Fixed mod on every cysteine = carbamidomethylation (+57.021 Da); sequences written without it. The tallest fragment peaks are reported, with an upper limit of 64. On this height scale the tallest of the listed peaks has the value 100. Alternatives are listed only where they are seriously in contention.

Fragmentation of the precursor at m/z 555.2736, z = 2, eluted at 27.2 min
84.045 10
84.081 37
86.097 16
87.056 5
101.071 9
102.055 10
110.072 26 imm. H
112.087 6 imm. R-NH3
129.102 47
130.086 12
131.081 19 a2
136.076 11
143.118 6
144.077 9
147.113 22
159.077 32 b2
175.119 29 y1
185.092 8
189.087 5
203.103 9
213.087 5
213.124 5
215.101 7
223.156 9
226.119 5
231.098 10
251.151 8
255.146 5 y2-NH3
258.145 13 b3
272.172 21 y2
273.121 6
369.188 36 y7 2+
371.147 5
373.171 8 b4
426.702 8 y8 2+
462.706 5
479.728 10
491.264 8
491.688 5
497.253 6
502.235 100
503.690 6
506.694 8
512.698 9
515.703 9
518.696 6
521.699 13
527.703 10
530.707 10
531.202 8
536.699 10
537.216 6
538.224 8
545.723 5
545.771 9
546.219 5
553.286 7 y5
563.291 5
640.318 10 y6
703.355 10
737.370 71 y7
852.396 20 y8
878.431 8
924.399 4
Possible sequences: {"SAVDPSSGHPR": 0.99}
Chemical formula: C45H72N16O17
Calculated mass: 1108.5261 Da
Error: +5.9 ppm
Matched intensity: 36%
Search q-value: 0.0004
Taxon: Homo sapiens

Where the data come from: Origin (species): Homo sapiens. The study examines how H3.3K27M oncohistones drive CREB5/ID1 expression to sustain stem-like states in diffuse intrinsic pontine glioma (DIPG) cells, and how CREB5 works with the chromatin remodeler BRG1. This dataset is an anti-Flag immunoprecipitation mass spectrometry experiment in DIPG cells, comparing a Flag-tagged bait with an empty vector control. Protease: trypsin. Run on Q Exactive HF, fragmented with HCD.